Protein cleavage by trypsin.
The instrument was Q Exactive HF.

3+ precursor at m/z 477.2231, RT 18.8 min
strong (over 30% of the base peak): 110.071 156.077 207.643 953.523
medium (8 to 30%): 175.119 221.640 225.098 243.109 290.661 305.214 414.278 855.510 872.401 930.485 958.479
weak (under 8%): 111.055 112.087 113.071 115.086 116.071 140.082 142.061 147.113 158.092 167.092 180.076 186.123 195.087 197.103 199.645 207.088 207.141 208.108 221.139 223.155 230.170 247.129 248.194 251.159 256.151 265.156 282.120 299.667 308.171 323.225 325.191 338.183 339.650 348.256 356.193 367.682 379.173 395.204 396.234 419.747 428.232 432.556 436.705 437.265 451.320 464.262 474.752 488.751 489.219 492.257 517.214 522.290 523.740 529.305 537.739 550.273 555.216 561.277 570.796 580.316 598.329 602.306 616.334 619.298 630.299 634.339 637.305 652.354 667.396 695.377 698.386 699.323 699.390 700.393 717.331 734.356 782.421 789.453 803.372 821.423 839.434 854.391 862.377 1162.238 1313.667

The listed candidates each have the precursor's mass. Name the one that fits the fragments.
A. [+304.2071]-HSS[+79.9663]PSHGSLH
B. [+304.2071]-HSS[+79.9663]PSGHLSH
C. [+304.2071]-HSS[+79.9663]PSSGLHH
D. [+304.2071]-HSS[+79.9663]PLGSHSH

[+304.2071]-HSS[+79.9663]PSGHLSH, option B. Count of matched b and y ions: 10 for A, 12 for B, 8 for C and 8 for D.

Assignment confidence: 95%
Peak labels: y(1) 156.077, y(2) 243.109, y(3) 356.193, y(4)²⁺ 247.129, y(5) 550.273, y(6) 637.305, y(7) 734.356, y(7)²⁺ 367.682, b(1)²⁺ 221.640, b(2) 529.305, b(2)²⁺ 265.156, b(7)²⁺ 537.739, y(2)-H2O 225.098, y(3)-H2O 338.183, y(6)-H2O 619.298, y(8)-H3PO4 803.372, b(2)-H2O²⁺ 256.151, b(3)-H3PO4 598.329, b(3)-H3PO4²⁺ 299.667, b(3)-H2O²⁺ 339.650, b(4)-H3PO4 695.377, b(5)-H2O 862.377, b(6)-H3PO4 839.434, b(7)-H3PO4²⁺ 488.751, a(1) 414.278, GH-CO internal 167.092, GH internal 195.087, SGH internal 282.120, GHL internal 308.171, PSGH internal 379.173, SGHL internal 395.204, PSGHL internal 492.257, H immonium 110.071, whole tag 305.214